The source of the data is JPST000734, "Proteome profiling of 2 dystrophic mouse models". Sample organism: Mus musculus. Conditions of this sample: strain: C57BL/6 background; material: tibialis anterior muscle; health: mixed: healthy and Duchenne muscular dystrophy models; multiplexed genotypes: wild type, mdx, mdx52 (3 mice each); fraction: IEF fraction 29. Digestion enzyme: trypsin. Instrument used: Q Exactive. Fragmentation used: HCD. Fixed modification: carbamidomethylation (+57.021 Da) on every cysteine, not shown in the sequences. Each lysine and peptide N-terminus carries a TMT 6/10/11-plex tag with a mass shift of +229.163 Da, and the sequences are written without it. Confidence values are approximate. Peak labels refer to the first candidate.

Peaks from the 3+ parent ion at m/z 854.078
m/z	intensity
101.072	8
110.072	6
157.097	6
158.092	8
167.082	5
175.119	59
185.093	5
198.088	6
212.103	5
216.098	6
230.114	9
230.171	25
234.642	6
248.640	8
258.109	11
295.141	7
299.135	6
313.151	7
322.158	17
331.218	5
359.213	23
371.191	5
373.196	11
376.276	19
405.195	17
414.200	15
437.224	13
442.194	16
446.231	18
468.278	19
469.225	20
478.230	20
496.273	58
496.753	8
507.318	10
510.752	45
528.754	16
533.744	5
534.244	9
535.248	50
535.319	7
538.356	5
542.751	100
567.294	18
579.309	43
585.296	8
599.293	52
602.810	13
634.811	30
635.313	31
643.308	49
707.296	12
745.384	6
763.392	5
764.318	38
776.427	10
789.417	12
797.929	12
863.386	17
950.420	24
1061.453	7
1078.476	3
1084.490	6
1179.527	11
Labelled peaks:
ion	m/z
Q immonium	101.072
H immonium	110.072
internal VG	157.097
y1-NH3	158.092
internal PS-H2O	167.082
y1	175.119
internal PS	185.093
internal TQ-H2O	212.103
y4-NH3++	216.098
internal TQ	230.114
whole tag	230.171
b2++	248.640
internal QE	258.109
b3-H2O++	313.151
b3++	322.158
a1	331.218
b1	359.213
internal QEL	371.191
b5-H2O++	405.195
b5++	414.200
internal PSQE	442.194
a2	468.278
b6-H2O++	469.225
b6++	478.230
b2	496.273
b7-H2O++	533.744
y5	535.248
b7++	542.751
b3-CH4SO	579.309
b8++	599.293
b9++	634.811
b9++ M+1	635.313
b3	643.308
y7	707.296
b5-CH4SO	763.392
y8	764.318
y9	863.386
y10	950.420
y11-NH3	1061.453
y11	1078.476
b7	1084.490
y12	1179.527
Sequence: EHM[Oxidation]PSQELALTQSVGGDSSADR (confidence 0.99)
Modified residues: oxidation on M3
Elemental formula: C101[13C]4H171N30[15N]O41S
Bonds covered: 16 of 21
Neutral mass: 2559.212 Da
Stretches of unproven order: P4-S5, G16-D17, S18-D21